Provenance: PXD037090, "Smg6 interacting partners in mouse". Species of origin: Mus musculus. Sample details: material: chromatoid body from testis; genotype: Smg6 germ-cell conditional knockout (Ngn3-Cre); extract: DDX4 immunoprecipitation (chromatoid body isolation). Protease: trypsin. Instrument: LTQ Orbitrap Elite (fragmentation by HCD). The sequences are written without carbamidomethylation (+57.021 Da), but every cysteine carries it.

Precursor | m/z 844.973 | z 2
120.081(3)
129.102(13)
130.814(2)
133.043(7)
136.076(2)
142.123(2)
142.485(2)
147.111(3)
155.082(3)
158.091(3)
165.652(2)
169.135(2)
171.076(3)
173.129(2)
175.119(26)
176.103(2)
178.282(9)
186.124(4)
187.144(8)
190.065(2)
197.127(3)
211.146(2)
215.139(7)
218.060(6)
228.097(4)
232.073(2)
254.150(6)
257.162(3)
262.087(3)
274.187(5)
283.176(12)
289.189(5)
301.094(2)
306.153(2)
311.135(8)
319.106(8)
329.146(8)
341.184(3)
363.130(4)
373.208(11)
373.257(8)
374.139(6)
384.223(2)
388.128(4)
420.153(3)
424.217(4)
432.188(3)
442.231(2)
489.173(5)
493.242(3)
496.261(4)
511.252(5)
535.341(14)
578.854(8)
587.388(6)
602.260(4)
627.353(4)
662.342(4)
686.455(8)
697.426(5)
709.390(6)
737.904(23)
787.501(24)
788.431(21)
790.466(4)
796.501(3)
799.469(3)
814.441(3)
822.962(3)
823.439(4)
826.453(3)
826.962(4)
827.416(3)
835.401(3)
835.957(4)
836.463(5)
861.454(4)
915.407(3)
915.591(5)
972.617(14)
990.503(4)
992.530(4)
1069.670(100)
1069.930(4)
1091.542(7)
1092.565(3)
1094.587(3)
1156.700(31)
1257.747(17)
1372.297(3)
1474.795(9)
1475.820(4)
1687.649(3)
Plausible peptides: {"ITGCTSPGKTVTIVVR": "very strong"}
Modifications: only the fixed ones | Molecular formula: C72H129N21O23S | Theoretical neutral mass: 1687.9291 Da | Explained intensity: 67% | Bond coverage: 14 of 15 | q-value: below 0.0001 | Source protein: T-complex protein 1 subunit delta (Cct4, P80315) | Protein positions: 376-391 | Species: Mus musculus | Measured neutral mass: 1687.931 Da
Peak assignments:
- imm C(cam), 133.043
- internal PG, 155.082
- y1-NH3, 158.091
- y1, 175.119
- internal GK, 186.124
- a2, 187.144
- internal GC-CO, 190.065
- b2-H2O, 197.127
- b2, 215.139
- internal GC, 218.060
- b3-H2O, 254.150
- y2-NH3, 257.162
- internal CT, 262.087
- y2, 274.187
- internal PGK, 283.176
- internal TGC-H2O, 301.094
- internal TGC, 319.106
- y3, 373.257
- internal PGKT, 384.223
- internal TGCT, 420.153
- b4, 432.188
- b10-H2O^2+, 493.242
- y10^2+, 535.341
- y11^2+, 578.854
- y5, 587.388
- b6-H2O, 602.260
- y6, 686.455
- y13^2+, 709.390
- y14^2+, 737.904
- y7, 787.501
- y15^2+, 788.431
- parent-H2O^2+, 835.957
- parent-NH3^2+, 836.463
- y8, 915.591
- y9, 972.617
- y10, 1069.670
- y11, 1156.700
- y12, 1257.747
- y14, 1474.795